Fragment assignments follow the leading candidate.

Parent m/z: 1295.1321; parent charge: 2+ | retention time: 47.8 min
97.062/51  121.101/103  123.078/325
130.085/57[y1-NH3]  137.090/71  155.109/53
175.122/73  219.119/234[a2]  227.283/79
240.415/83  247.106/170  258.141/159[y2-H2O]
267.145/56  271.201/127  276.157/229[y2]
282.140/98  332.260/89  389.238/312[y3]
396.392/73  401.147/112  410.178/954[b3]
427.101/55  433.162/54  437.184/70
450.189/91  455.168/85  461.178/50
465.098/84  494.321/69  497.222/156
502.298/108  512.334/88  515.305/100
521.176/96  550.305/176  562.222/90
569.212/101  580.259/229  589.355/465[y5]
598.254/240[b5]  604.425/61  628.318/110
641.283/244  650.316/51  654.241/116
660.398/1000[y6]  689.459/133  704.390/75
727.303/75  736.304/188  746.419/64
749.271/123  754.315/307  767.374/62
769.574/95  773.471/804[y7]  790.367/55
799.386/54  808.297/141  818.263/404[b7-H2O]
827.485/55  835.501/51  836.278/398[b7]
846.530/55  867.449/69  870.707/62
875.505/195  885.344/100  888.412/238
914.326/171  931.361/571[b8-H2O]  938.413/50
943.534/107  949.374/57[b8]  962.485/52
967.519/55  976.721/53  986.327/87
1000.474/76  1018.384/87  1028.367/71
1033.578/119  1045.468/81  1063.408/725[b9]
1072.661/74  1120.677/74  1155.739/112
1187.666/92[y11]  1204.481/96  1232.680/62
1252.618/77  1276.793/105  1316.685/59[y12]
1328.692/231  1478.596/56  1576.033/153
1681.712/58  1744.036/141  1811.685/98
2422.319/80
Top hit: M(ox)VYSTC(triox)SLNPIEDEAVIASLLEK
Assignment confidence: 0.85
Alternative assignments: something else (0.15)
Modified residues: oxidation on M1 and trioxidation on C6; Theoretical neutral mass: 2588.2237 Da; Precursor error: +10.0 ppm; Explained intensity: 44%; Backbone bonds with an ion: 12 of 22; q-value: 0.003; Organism: Homo sapiens; Precursor neutral mass: 2588.250 Da; Order not shown by the fragments: M1-Y3, S4-T5, C6-S7, P10-I11, D13-V16, S19-L20, E22-K23

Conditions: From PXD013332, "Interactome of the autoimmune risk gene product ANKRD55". The biological material was derived from Homo sapiens. Sample conditions: strain: HEK293; material: cells; genotype: overexpression of FLAG-ANKRD55 isoform 001; extract: total protein extract, FLAG immunoprecipitate; method: nanoLC-MS/MS, LTQ Orbitrap XL, DDA CID. The protease used was trypsin. The method of fragmentation was CID.